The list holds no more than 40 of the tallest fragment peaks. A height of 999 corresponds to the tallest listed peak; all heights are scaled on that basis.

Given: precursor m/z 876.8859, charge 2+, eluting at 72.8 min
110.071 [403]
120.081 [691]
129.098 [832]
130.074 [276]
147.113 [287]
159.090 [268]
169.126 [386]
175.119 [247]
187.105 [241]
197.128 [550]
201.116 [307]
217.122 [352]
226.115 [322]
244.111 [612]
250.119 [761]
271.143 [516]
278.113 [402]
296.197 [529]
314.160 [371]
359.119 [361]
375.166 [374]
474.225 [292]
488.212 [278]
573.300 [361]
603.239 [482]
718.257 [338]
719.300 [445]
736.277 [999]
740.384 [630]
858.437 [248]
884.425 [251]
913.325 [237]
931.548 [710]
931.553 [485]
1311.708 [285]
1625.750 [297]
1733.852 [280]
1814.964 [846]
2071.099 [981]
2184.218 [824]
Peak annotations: 736.277 y6 | 250.119 a2 | 120.081 immonium F | 296.197 internal-PVV | 603.239 internal-PFDQD | 278.113 b2 | 375.166 b3 | 359.119 y3-H2O | 573.300 b5 | 488.212 internal-PFDQ
Best match: NYPVVSIEDPFDQDD - 90%
Modified residues: none
Molecular formula: C77H109N17O30
Calculated mass: 1751.7526 Da
Termini: one end was not made by the enzyme

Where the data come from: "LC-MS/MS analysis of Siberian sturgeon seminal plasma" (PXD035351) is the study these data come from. Sample source (organism): Acipenser baerii. Sample conditions: material: seminal plasma; treatment: LH-RH injection. The proteins underwent trypsin digestion. Measured on Orbitrap Exploris 480.